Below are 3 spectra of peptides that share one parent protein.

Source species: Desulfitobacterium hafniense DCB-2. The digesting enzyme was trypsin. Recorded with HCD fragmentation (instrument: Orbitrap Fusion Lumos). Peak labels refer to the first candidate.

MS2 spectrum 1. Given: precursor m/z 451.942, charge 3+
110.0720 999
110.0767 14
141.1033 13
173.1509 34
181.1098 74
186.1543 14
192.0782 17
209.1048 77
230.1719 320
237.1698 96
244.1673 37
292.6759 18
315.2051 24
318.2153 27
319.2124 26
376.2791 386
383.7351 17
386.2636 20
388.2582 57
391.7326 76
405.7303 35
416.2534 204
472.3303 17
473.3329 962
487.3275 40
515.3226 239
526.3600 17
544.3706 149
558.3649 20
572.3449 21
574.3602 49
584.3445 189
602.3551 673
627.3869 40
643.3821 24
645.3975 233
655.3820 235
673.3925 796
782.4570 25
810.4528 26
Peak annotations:
376.2791  y1 +K(tmt)
473.3329  y2 +P
237.1698  y2^2
544.3706  y3 +A
416.2534  b1 +(tmt)-W
515.3226  b2 +V
602.3551  b3 +S
673.3925  b4 +A
810.4528  b5 +H
405.7303  b5^2
526.3600  y3-H2O
584.3445  b3-H2O
655.3820  b4-H2O
388.2582  a1
487.3275  a2
574.3602  a3
645.3975  a4
782.4570  a5
181.1098  internal-AH-CO
209.1048  internal-AH
110.0720  imm. H
230.1719  whole tag
Candidate: (tmt)-WVSAHAPK(tmt) 99%

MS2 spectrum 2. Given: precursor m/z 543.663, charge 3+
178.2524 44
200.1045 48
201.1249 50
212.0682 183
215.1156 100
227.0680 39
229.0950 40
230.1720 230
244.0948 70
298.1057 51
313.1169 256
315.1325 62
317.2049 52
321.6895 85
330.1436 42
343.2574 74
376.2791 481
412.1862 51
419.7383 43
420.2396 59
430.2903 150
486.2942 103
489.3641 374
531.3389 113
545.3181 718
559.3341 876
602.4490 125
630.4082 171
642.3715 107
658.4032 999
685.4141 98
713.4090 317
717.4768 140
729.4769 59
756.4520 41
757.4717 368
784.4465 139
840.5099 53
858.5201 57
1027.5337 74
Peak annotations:
376.2791  y1 +K(tmt)
489.3641  y2 +I
602.4490  y3 +L
717.4768  y4 +D
317.2049  b1 +(tmt)-S
430.2903  b2 +I
545.3181  b3 +D
642.3715  b4 +P
713.4090  b5 +A
784.4465  b6 +A
1027.5337  b8 +QD
685.4141  a5
756.4520  a6
315.1325  internal-AQD
230.1720  whole tag
Candidate: (tmt)-SIDPAAQDLIK(tmt) 99%

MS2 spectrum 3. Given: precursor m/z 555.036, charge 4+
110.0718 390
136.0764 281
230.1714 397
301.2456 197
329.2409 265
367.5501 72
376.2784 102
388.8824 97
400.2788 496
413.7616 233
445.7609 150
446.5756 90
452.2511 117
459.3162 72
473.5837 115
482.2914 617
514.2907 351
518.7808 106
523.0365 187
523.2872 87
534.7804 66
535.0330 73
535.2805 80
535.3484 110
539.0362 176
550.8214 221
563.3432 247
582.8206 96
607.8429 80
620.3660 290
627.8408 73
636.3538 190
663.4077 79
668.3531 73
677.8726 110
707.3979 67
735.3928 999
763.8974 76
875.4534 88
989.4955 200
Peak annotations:
376.2784  y1 +K(tmt)
445.7609  y5^2
514.2907  y6^2 +H
582.8206  y7^2 +H
388.8824  y7^3
668.3531  y9^2 +GN
329.2409  b1 +(tmt)-V
400.2788  b2 +A
563.3432  b3 +Y
620.3660  b4 +G
735.3928  b5 +D
459.3162  y2-CH4SO
413.7616  y5-CH4SO^2
482.2914  y6-CH4SO^2
550.8214  y7-CH4SO^2
636.3538  y9-CH4SO^2
875.4534  b7-CH4SO
989.4955  b8-CH4SO
301.2456  a1
535.3484  a3
707.3979  a5
539.0362  parent-CH4SO^4
110.0718  imm. H
136.0764  imm. Y
230.1714  whole tag
Candidate: (tmt)-VAYGDM(ox)GNHHNRPM(ox)K(tmt) 99%

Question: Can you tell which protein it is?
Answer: Carbon monoxide dehydrogenase (Dhaf_0882, B8FX59).

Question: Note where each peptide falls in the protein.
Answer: SIDPAAQDLIK (6-16), VAYGDMGNHHNRPMK (146-160), WVSAHAPK (161-168).

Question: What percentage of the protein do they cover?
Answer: Coverage: 34 of 635 residues, 5%.